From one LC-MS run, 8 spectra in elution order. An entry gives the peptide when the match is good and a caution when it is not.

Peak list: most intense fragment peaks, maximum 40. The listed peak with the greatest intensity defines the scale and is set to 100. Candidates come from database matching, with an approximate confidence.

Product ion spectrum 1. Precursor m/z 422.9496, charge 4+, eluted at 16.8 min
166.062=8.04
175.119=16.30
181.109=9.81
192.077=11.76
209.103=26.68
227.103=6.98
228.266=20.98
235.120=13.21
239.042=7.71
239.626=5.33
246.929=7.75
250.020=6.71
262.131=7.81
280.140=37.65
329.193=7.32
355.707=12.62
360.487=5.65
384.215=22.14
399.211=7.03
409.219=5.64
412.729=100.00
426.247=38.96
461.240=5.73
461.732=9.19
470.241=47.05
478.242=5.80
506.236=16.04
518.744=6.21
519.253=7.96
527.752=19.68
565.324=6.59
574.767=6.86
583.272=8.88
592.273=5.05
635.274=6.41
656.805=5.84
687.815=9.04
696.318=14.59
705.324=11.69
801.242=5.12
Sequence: AAHPEEDDGGQRPPGR
Confidence: 98%
Chemical formula: C68H105N25O26; Precursor mass error: +1.8 ppm; Share of listed intensity explained: 80%; Precursor neutral mass: 1687.769 Da; Residues the ladder does not order: A1-H3, P4-E5, Q11-R12, P14-G15
Interpreted peaks: 175.12: y1, 181.11: internal AH-CO, 209.10: internal AH, 227.10: internal PE, 235.12: internal HP, 262.13: b3-H2O, 280.14: b3, 329.19: y3, 355.71: y6++, 384.22: y7++, 399.21: internal GGQR, 409.22: y4-NH3, 412.73: y8++, 426.25: y4, 461.24: y9-H2O++, 461.73: y9-NH3++, 470.24: y9++, 478.24: a5, 506.24: b5, 527.75: y10++, 565.32: y5-NH3, 583.27: y11-H2O++, 592.27: y11++, 635.27: b6, 696.32: y13-H2O++, 705.32: y13++

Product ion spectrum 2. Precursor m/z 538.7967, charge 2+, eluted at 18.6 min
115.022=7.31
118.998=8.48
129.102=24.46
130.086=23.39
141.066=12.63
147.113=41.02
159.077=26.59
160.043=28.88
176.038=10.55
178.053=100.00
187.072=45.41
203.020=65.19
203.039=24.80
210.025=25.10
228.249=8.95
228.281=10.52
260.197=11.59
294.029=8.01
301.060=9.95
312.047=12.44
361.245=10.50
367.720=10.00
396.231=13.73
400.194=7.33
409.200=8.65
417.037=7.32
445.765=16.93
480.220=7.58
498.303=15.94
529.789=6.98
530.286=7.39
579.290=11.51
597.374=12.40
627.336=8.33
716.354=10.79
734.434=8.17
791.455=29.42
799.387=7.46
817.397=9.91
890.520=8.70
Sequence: GEVGHVHTIK
Confidence: 99%
Chemical formula: C47H77N15O14; Precursor mass error: +1.3 ppm; Share of listed intensity explained: 52%; Precursor neutral mass: 1075.579 Da; Residues the ladder does not order: G1-E2
Interpreted peaks: 129.10: y1-H2O, 130.09: y1-NH3, 147.11: y1, 159.08: a2, 187.07: b2, 260.20: y2, 361.25: y3, 367.72: y6++, 396.23: y7++, 400.19: b8-H2O++, 409.20: b8++, 445.77: y8++, 480.22: b5, 498.30: y4, 529.79: precursor-H2O++, 530.29: precursor-NH3++, 579.29: b6, 597.37: y5, 716.35: b7, 734.43: y6, 791.46: y7, 799.39: b8-H2O, 817.40: b8, 890.52: y8

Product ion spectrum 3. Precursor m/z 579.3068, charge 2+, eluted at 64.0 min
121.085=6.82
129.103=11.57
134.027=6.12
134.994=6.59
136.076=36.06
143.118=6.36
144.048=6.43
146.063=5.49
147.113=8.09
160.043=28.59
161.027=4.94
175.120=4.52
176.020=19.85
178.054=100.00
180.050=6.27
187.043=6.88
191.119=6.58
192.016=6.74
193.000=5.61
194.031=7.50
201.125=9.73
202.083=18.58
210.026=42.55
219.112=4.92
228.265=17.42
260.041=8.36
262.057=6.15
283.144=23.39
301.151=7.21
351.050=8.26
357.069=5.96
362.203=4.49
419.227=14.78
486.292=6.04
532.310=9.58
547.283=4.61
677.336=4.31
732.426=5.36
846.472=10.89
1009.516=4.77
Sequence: FYNSLIGTGGK as its M+1 isotope
Confidence: 98%
Chemical formula: C53H81N13O16; Share of listed intensity explained: 24%; Precursor neutral mass: 1156.599 Da (M+1 peak); Residues the ladder does not order: F1-Y2, S4-L5, T8-G10
Interpreted peaks: 129.10: y1-H2O, 136.08: imm. Y, 147.11: y1, 283.14: a2, 362.20: y4, 419.23: y5, 532.31: y6, 732.43: y8, 846.47: y9

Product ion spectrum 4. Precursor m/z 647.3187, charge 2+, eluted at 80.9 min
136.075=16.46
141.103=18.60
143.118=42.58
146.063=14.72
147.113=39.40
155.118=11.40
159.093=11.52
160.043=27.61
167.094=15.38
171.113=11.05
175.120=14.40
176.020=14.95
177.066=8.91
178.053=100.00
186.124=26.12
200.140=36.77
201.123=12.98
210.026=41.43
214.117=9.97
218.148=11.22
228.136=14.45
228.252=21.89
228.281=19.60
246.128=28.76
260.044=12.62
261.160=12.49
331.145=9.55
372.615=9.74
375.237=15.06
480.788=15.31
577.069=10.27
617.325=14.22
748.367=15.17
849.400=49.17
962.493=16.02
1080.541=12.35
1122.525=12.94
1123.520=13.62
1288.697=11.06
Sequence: GIC(cam)LTMQQWR as its M+1 isotope
Confidence: 99%
Chemical formula: C55H89N17O15S2; Share of listed intensity explained: 26%; Source protein: Activated RNA polymerase II transcriptional coactivator p15 (LOC112465214, A0A6J1R1E9); Precursor neutral mass: 1292.623 Da (M+1 peak); Residues the ladder does not order: G1-I2, Q7-W9
Interpreted peaks: 143.12: a2, 159.09: imm. W, 171.11: b2, 175.12: y1, 331.15: b3, 617.33: y4, 748.37: y5, 849.40: y6, 962.49: y7, 1122.53: y8, 1123.52: y8 isotope

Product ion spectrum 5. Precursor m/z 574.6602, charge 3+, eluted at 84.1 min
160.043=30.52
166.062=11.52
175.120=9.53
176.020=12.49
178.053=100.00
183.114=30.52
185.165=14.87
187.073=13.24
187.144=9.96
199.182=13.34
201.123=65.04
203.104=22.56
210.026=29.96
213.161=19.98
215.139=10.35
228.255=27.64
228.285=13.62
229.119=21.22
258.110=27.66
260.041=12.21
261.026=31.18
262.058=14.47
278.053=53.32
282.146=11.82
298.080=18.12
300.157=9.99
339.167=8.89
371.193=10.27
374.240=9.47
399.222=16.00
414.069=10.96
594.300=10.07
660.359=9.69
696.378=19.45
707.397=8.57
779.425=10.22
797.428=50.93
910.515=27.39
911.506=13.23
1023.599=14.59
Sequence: EVAGEIVLITGAGHGIGK as its M+1 isotope
Confidence: 90%
Chemical formula: C76H129N21O24; Share of listed intensity explained: 35%; Precursor neutral mass: 1720.959 Da (M+1 peak); Residues the ladder does not order: E1-V2, G4-V7, G11-H14, G15-K18
Interpreted peaks: 201.12: a2, 229.12: b2, 258.11: internal AGE, 282.15: b3-H2O, 300.16: b3, 339.17: b4-H2O, 371.19: internal AGEI, 374.24: y4, 399.22: y9++, 696.38: y8, 779.43: y9-H2O, 797.43: y9, 910.52: y10, 1023.60: y11

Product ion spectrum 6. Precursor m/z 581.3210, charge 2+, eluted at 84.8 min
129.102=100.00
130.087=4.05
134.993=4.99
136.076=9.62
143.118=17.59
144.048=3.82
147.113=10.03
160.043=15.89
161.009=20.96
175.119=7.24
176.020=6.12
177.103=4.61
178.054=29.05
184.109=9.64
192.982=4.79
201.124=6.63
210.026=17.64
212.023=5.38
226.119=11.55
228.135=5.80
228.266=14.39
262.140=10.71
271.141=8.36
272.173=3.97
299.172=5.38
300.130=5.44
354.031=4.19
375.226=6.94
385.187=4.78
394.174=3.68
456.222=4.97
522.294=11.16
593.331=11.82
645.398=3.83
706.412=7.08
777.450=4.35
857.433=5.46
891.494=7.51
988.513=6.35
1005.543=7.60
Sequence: (cam)-VNNALAFLDK
Confidence: 90%
Chemical formula: C52H84N14O16; Precursor mass error: +7.3 ppm; Share of listed intensity explained: 50%; Precursor neutral mass: 1160.627 Da; Residues the ladder does not order: none
Interpreted peaks: 129.10: a1, 130.09: y1-NH3, 147.11: y1, 262.14: y2, 271.14: b2, 299.17: internal NAL, 300.13: internal NNA, 375.23: y3, 385.19: b3, 456.22: b4, 522.29: y4, 593.33: y5, 706.41: y6, 777.45: y7, 891.49: y8, 988.51: y9-NH3, 1005.54: y9

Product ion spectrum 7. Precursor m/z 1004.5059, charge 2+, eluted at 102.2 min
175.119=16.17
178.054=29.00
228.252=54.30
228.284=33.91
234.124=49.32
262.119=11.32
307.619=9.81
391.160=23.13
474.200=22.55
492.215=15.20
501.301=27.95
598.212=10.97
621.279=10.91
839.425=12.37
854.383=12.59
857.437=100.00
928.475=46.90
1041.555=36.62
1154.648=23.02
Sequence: (cam)-GFETFSQILAPSGDGPSLK
Confidence: 40%
Lower-ranked matches: something else (confidence 60%)
Precursor neutral mass: 2006.997 Da
Interpreted peaks: 234.12: a2, 262.12: b2, 391.16: b3, 474.20: b4-H2O, 492.22: b4, 501.30: y5, 621.28: b5-H2O, 839.43: y9-H2O, 854.38: b7, 857.44: y9, 928.48: y10, 1041.56: y11, 1154.65: y12

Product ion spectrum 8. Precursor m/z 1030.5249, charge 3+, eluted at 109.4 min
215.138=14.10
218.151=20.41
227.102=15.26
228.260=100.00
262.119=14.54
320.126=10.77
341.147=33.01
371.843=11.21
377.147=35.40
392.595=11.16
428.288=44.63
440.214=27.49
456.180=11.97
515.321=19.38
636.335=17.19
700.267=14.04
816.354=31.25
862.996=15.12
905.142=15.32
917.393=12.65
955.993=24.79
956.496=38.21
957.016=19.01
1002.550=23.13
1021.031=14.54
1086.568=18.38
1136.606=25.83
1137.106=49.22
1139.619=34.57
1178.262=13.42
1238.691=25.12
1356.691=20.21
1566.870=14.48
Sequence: FGGDPENVTIFGESAGGTLVHC(cam)LTLSPLAK as its M+2 isotope
Confidence: 90%
Chemical formula: C137H215N35O44S; Share of listed intensity explained: 68%; Precursor neutral mass: 3088.553 Da (M+2 peak); Residues the ladder does not order: F1-G3, P5-V8, I10-F11, G12-A15, G16-L19, C22-L25, P27-L28, A29-K30
Interpreted peaks: 215.14: internal TI, 218.15: y2, 227.10: internal PE, 262.12: b3, 341.15: internal PEN, 377.15: b4, 428.29: y4, 440.21: internal PENV, 456.18: b5-H2O, 515.32: y5, 700.27: b7-NH3, 816.35: b8, 917.39: b9, 955.99: y19++, 956.50: y19++ isotope, 1002.55: y9, 1021.03: y20-NH3++, 1136.61: y22++, 1137.11: y22++ isotope, 1139.62: y10, 1238.69: y11, 1566.87: y15

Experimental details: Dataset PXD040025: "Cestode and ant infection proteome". The material is from Temnothorax nylanderi. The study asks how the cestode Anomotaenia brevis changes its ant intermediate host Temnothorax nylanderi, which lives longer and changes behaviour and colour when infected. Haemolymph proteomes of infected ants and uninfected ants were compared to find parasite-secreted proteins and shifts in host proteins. Haemolymph in ammonium bicarbonate, reduced (DTT), alkylated (iodoacetamide), LysC/trypsin digested, C18 StageTip; nanoLC 50 cm C18, 90 min gradient, Orbitrap Exploris 480 Top20 DDA with HCD. The protease here was trypsin. The experiment used HCD for fragmentation.